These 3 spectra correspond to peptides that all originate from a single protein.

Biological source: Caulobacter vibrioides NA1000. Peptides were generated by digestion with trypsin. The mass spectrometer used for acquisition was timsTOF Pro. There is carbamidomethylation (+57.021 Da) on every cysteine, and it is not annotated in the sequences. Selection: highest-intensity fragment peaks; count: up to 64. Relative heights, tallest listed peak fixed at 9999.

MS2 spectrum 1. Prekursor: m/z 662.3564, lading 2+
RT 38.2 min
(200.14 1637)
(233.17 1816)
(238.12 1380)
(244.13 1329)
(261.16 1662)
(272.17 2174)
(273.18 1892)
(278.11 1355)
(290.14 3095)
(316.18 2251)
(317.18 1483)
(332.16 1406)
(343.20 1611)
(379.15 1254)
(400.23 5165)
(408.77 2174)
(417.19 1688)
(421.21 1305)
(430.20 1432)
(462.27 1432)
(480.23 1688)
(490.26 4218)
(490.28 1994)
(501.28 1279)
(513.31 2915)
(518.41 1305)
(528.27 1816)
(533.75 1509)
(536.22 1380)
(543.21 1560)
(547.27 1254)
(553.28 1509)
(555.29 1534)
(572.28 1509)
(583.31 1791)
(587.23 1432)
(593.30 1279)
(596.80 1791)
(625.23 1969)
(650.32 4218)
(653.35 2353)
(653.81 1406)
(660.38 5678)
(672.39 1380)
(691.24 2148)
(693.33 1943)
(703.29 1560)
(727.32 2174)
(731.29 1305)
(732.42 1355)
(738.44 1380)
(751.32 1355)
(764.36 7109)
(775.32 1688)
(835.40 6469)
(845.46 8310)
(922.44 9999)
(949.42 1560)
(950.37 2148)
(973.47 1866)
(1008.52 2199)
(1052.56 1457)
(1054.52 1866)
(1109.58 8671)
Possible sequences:
#1 TITYNAFLGAPR [0.99]
Interpreted peaks: y2 (272.17); b3 (316.18); y3 (343.20); y4 (400.23); y5 (513.31); y10++ (555.29); b5 (593.30); precursor-H2O++ (653.35); y6 (660.38); y8 (845.46); y9 (1008.52); b10 (1052.56); y10 (1109.58)

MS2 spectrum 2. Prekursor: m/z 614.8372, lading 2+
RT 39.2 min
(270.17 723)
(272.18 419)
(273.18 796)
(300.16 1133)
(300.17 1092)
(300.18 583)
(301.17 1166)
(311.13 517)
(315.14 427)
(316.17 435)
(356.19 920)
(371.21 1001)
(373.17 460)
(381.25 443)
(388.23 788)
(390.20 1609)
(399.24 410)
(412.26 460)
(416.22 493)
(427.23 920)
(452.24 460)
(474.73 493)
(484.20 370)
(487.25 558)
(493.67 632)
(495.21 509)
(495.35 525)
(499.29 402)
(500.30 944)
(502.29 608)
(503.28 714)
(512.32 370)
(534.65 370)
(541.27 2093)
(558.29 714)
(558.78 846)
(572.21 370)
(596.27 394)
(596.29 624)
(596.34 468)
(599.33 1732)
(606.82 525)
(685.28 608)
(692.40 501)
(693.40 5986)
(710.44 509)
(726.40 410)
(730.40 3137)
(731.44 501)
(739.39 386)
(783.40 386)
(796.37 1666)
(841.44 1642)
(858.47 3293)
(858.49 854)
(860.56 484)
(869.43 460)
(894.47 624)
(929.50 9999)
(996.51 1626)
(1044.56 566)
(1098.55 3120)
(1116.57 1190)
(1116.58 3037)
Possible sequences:
#1 LWAQNLLNEK [0.99]
Interpreted peaks: a2 (272.18); b2 (300.17); int(QNL) (356.19); b3 (371.21); y3-NH3 (373.17); y3 (390.20); int(AQNL) (427.23); y4 (503.28); y9++ (558.29); b5-NH3 (596.27); y5-NH3 (599.33); b6 (726.40); y6 (730.40); y7-NH3 (841.44); y7 (858.47); y8 (929.50); y9-NH3 (1098.55)

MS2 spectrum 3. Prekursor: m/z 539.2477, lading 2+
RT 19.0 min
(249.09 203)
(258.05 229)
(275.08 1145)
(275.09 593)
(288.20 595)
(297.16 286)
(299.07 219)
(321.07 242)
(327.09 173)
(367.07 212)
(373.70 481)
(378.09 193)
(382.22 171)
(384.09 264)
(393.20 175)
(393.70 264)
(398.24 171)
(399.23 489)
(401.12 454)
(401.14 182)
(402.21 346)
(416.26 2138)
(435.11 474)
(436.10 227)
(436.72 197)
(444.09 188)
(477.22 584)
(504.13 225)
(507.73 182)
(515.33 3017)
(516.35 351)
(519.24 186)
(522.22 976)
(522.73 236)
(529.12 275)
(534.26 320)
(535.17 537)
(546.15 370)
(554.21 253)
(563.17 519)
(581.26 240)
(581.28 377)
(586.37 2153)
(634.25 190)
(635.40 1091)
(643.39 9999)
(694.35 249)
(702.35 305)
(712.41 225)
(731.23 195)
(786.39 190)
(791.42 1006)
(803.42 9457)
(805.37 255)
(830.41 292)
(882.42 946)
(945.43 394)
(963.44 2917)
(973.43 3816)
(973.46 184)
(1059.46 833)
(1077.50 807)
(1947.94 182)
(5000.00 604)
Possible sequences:
#1 NCCGAVQIR [0.99]
Interpreted peaks: b2-NH3 (258.05); b2 (275.08); y2 (288.20); int(CC) (321.07); int(CCG) (378.09); y7-NH3++ (393.70); y3-NH3 (399.23); y7++ (402.21); y3 (416.26); b3 (435.11); y4 (515.33); a5 (535.17); b5-NH3 (546.15); b5 (563.17); y5 (586.37); y6 (643.39); y7-NH3 (786.39); y7 (803.42); y8 (963.44)

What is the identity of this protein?
TonB-dependent receptor (CCNA_03444, A0A0H3CDA5).

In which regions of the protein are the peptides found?
NCCGAVQIR (261-269), LWAQNLLNEK (778-787), TITYNAFLGAPR (816-827).

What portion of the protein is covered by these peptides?
covered=31; length=837 residues; coverage=4%